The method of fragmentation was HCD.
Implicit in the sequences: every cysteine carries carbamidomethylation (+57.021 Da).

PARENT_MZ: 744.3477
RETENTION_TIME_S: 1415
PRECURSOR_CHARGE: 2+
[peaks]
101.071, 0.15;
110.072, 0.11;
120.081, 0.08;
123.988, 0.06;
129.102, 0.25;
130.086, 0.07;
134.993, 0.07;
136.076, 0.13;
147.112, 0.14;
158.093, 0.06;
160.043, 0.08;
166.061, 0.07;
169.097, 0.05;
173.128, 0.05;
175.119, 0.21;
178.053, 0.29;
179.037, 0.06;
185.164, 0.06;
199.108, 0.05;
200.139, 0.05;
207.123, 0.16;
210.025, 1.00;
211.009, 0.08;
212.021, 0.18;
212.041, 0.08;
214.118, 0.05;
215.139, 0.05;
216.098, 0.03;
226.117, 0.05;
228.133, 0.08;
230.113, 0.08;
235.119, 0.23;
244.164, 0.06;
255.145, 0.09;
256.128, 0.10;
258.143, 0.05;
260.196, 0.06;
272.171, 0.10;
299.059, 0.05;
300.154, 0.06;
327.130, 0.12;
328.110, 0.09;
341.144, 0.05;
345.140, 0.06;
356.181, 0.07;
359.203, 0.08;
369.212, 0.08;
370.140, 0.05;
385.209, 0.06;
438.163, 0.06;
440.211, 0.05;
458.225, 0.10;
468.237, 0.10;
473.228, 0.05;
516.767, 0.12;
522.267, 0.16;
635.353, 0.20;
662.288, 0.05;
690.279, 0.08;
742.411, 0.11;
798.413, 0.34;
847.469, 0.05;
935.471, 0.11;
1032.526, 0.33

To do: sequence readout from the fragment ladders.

Neutral mass 1486.681 Da (precursor m/z 744.3477, 2+).

The y ions, taken from the C-terminus, build up from water plus a proton (19.018):
y1 175.119: +156.101 = R
y2 272.171: +97.052 = P
y3 359.203: +87.032 = S
y4 522.267: +163.064 = Y
y5 635.353: +113.086 = L/I
y6 798.413: +163.060 = Y
y7 935.471: +137.058 = H
y8 1032.526: +97.055 = P
Remainder from the last y ion to MH+: 455.16 = a stretch that the mass alone does not identify

The b-ion series, read from the N-terminus, with a start of 1.007 (one proton):
b ion 328.110: +327.103 = a stretch that the mass alone does not identify
b ion 690.279: +362.169 = a stretch that the mass alone does not identify

From b 328.110, y 1032.526 and the neutral mass: 128.06 = Q

These steps get as far as [gap 327.103]QPHYLYSPR, leaving the gaps open. L = Leu or Ile.

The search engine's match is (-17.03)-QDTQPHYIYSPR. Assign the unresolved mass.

327.103 = (-17.03)-QDT (calculated 327.107)
The whole peptide comes to 1486.684 Da, against 1486.681 measured.

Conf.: confident
Fragment annotation: Q immonium = 101.071, H immonium = 110.072, Y immonium = 136.076, y_1-NH3 = 158.093, y_1 = 175.119, y_2-NH3 = 255.145, y_2 = 272.171, internal DTQ-H2O = 327.130, b_3 = 328.110, internal DTQ = 345.140, y_3 = 359.203, b_4-H2O = 438.163, y_7 2+ = 468.237, y_8 2+ = 516.767, y_4 = 522.267, y_5 = 635.353, a_6 = 662.288, b_6 = 690.279, y_6 = 798.413, y_7 = 935.471, y_8 = 1032.526